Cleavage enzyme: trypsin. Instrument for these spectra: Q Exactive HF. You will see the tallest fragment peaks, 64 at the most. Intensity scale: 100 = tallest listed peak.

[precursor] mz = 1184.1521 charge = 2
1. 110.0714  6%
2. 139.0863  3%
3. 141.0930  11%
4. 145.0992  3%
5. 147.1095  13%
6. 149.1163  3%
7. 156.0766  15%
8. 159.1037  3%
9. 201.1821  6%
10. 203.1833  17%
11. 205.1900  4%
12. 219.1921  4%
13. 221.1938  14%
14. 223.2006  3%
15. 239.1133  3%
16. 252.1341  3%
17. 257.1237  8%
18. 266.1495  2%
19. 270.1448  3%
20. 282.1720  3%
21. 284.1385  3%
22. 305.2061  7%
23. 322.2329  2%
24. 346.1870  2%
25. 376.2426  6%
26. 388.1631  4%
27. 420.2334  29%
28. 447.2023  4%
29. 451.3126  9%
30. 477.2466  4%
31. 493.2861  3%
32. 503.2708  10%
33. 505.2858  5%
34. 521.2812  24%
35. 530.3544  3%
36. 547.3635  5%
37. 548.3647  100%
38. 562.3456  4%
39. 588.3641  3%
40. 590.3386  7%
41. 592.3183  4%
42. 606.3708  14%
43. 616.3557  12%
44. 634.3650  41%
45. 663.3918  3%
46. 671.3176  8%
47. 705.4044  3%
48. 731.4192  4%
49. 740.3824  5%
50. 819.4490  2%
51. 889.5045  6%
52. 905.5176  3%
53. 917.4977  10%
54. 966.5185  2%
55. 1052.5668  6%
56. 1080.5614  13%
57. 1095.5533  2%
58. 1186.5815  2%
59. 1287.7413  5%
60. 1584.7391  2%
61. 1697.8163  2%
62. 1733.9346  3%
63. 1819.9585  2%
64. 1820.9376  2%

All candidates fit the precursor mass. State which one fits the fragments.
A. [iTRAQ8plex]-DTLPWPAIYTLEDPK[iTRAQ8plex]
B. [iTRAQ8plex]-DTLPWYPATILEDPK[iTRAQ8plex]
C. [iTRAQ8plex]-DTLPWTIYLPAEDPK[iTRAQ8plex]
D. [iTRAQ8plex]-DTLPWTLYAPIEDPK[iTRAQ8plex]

[iTRAQ8plex]-DTLPWYPATILEDPK[iTRAQ8plex], choice B. In terms of matched b and y ions, the counts are 11 for A, 13 for B, 10 for C and 11 for D.

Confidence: 0.99
Fragment assignments: 252.13 [PAT-H2O internal], 270.14 [PAT internal], 284.14 [PW internal], 420.23 [b1], 447.20 [PWY internal], 451.31 [y1], 493.29 [a2], 503.27 [b2-H2O], 521.28 [b2], 530.35 [y2-H2O], 548.36 [y2], 606.37 [a3], 616.36 [b3-H2O], 634.37 [b3], 663.39 [y3], 731.42 [b4], 889.50 [a5], 905.52 [y5], 917.50 [b5], 1052.57 [a6], 1080.56 [b6], 1287.74 [y9], 1733.93 [y12], 1819.96 [b13]